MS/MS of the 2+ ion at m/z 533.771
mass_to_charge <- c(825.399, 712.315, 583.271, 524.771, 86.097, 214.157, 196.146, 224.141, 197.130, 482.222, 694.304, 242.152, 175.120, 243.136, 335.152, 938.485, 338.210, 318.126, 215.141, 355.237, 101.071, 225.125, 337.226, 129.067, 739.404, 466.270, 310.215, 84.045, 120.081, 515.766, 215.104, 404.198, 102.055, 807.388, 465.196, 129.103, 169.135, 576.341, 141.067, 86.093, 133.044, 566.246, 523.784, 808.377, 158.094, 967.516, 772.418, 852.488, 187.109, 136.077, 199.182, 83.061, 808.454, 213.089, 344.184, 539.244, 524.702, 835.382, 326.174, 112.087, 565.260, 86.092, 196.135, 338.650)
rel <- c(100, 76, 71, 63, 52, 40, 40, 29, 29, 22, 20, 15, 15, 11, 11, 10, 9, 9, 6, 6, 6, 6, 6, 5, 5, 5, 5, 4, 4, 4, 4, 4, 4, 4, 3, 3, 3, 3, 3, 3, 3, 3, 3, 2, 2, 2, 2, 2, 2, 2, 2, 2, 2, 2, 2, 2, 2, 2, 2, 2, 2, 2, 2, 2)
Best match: QLLETFC(+57.02)R, probability 0.99
Modified residues: carbamidomethylation on C7
Calculated monoisotopic mass: 1065.5277 Da
Bond coverage: 7 of 7
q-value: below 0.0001
Source protein: Glutamine--fructose-6-phosphate aminotransferase [isomerizing] (glmS, A0A1P8JKJ2)
Residues: 319-326
Organism: Prevotella intermedia
Precursor neutral mass: 1065.527 Da
Peak identities: 175.120: y1 +R, 335.152: y2 +C(+57.02), 482.222: y3 +F, 583.271: y4 +T, 712.315: y5 +E, 825.399: y6 +L, 938.485: y7 +L, 242.152: b2 +QL, 355.237: b3 +L, 158.094: y1-17, 318.126: y2-17, 465.196: y3-17, 565.260: y4-18, 566.246: y4-17, 694.304: y5-18, 807.388: y6-18, 808.377: y6-17, 404.198: y6-18(2+), 224.141: b2-18, 225.125: b2-17, 337.226: b3-18, 338.210: b3-17, 466.270: b4-18, 101.071: a1, 214.157: a2, 524.771: p-18(2+), 215.141: int(LE-28), 243.136: int(LE), 326.174: int(LET-18), 344.184: int(LET), 84.045: E-18 immonium, 86.097: L/I immonium, 102.055: E immonium, 112.087: R-17 immonium, 120.081: F immonium, 133.044: C(cam) immonium
Looks chimeric with: VDIYTGTLGK [z=2] - 215.104: b2, 576.341: y6, 739.404: y7, 852.488: y8, 967.516: y9

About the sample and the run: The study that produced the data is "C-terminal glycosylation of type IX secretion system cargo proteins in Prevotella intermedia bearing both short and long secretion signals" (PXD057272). Sample: Prevotella intermedia ATCC 25611 = DSM 20706. Proteolytic enzyme: trypsin. MS used: Orbitrap Fusion Lumos.